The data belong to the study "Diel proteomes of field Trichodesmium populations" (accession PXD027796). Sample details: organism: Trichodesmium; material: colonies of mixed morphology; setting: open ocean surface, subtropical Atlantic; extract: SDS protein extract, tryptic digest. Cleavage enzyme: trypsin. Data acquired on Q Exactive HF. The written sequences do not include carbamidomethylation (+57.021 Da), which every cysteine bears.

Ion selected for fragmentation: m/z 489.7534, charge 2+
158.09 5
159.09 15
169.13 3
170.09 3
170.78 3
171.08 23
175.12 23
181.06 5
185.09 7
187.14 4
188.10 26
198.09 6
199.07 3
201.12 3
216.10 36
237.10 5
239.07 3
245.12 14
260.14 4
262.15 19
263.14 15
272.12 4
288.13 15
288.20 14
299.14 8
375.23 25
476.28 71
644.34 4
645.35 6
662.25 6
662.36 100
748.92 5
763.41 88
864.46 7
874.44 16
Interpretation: no peptide assigned